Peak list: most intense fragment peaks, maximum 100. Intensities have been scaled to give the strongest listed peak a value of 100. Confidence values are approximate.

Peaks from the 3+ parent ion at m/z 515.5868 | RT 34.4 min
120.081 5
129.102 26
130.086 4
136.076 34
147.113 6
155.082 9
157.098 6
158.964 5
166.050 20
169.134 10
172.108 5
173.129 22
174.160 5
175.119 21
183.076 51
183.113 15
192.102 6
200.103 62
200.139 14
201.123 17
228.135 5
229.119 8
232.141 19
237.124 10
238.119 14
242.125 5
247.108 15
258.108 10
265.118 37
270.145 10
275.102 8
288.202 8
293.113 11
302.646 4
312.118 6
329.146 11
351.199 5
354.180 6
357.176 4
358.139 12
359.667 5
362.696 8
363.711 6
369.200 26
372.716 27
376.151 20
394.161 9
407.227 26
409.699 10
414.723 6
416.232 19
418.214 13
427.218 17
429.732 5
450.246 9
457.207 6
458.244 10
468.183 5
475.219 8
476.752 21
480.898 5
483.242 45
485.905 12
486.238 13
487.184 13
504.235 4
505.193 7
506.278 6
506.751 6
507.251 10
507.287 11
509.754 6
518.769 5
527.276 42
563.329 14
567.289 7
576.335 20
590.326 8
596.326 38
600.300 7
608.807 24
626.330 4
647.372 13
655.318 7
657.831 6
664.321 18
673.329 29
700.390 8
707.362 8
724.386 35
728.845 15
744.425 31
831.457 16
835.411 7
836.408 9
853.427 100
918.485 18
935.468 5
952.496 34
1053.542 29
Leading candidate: AQEYTVEQLNHGR
P(correct): 99%
Chemical formula: C65H101N21O23 | Monoisotopic mass: 1543.7379 Da | Precursor error: +0.4 ppm | Bonds covered: 11 of 12 | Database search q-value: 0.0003
Peaks accounted for: immonium Y 136.076; a2 172.108; TV-CO internal 173.129; y1 175.119; b2-NH3 183.076; TV-H2O internal 183.113; b2 200.103; LN-CO internal 200.139; TV internal 201.123; LN internal 228.135; VE internal 229.119; y2 232.141; YT-CO internal 237.124; y4 2+ 242.125; YT-H2O internal 247.108; QE internal 258.108; YT internal 265.118; EY-H2O internal 275.102; EY internal 293.113; b3-NH3 312.118; b3 329.146; y6-NH3 2+ 354.180; VEQ internal 357.176; y6 2+ 362.696; y3 369.200; EYT-H2O internal 376.151; EYT internal 394.161; y7-H2O 2+ 418.214; y7 2+ 427.218; y8 2+ 476.752; y4 483.242; y9 2+ 527.276; y5 596.326; y10-NH3 2+ 600.300; y10 2+ 608.807; y11-H2O 2+ 664.321; y11 2+ 673.329; y6-NH3 707.362; y6 724.386; y12-NH3 2+ 728.845; y7-H2O 835.411; y7-NH3 836.408; y7 853.427; y8-NH3 935.468; y8 952.496; y9 1053.542

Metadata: Digestion of the proteins employed trypsin. Spectra were acquired on Q Exactive HF.